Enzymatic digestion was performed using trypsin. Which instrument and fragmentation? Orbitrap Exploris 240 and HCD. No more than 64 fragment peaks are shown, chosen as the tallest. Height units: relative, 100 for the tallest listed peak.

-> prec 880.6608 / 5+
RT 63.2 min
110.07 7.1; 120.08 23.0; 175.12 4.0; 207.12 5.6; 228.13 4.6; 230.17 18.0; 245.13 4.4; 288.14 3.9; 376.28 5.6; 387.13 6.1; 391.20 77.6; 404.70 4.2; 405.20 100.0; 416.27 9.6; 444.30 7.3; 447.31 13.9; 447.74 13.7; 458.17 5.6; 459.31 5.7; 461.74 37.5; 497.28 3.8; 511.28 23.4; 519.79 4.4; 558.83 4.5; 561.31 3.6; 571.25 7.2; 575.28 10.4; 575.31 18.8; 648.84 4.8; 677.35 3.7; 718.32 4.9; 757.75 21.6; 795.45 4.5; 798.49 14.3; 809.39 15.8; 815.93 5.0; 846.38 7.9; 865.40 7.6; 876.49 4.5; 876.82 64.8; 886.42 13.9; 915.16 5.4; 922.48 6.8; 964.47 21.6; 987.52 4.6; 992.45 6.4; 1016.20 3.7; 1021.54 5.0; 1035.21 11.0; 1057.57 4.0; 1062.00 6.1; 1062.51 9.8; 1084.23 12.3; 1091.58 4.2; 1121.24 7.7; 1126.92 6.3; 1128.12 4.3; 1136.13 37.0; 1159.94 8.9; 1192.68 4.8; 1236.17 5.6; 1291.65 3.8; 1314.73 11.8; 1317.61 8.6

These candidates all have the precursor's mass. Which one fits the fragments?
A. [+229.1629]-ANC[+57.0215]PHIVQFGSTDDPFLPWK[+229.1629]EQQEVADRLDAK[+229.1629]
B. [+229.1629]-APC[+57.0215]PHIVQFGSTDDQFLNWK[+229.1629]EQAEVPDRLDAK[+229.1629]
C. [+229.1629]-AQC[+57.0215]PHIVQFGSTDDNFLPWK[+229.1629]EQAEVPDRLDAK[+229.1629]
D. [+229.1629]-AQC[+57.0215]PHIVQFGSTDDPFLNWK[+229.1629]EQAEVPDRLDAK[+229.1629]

A
Ion types: b and y; matched: 28 for A, 3 for B, 3 for C and 3 for D.

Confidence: 99%
Assigned peaks: b5^2 405.20; y18^3 876.82; b6^2 461.74; y15^2 1136.13; b7^2 511.28; Imm-F 120.08; y15^3 757.75; b8^2 575.31; cleaved tag 230.17; b5 809.39; y2 447.31; b14^2 886.42; y24^3 1084.23; y18^2 1314.73; y23^3 1035.21; b3 575.28; y5^2 416.27; y26^3 1159.94; Imm-H 110.07; b6 922.48; y25^3 1126.92; y1 376.28; y19^3 915.16; y12^2 815.93; b7 1021.54; y16^2 1192.68; b9^2 648.84; VQ internal 228.13; y8^2 558.83; y16^3 795.45; PF internal 245.13; y22^3 1016.20; b10^2 677.35